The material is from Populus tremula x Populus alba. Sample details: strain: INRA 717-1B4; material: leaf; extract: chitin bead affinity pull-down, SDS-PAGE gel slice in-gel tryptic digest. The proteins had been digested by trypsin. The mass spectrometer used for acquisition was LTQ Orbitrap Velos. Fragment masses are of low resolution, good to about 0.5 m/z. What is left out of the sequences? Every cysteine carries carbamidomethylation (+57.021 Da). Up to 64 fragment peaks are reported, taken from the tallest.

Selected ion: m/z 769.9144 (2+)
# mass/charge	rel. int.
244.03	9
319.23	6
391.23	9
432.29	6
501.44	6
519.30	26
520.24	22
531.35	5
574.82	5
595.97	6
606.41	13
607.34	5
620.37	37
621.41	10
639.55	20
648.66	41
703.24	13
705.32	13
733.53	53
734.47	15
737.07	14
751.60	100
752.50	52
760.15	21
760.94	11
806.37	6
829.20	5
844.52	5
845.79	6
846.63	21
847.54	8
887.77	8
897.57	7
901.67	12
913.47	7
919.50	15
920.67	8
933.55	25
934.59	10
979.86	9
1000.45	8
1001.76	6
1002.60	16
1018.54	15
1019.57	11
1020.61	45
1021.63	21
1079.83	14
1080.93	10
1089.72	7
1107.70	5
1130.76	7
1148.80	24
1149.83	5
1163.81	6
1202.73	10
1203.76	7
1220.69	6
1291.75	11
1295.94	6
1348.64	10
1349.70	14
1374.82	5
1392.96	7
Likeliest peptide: GWFQSSLLTSIATK
Certainty: 0.99
Monoisotopic mass: 1537.8140 Da; Precursor mass error: +0.1 ppm; Intensity explained: 55%; Backbone bonds with an ion: 11 of 13; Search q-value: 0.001
Peak identities: 244.03 -> b2 | 319.23 -> y3 | 391.23 -> b3 | 432.29 -> y4 | 519.30 -> b4 or y5 | 574.82 -> y11++ | 606.41 -> b5 | 607.34 -> b5 M+1 | 620.37 -> y6 | 621.41 -> y6 M+1 | 639.55 -> y12-H2O++ | 648.66 -> y12++ | 733.53 -> y7 | 734.47 -> y7 M+1 | 806.37 -> b7 | 846.63 -> y8 | 847.54 -> y8 M+1 | 919.50 -> b8 | 920.67 -> b8 M+1 | 933.55 -> y9 | 934.59 -> y9 M+1 | 1002.60 -> b9-H2O or y10-H2O | 1020.61 -> y10 | 1021.63 -> y10 M+1 | 1089.72 -> b10-H2O | 1107.70 -> b10 | 1130.76 -> y11-H2O | 1148.80 -> y11 | 1149.83 -> y11 M+1 | 1202.73 -> b11-H2O | 1220.69 -> b11 | 1291.75 -> b12 | 1374.82 -> b13-H2O | 1392.96 -> b13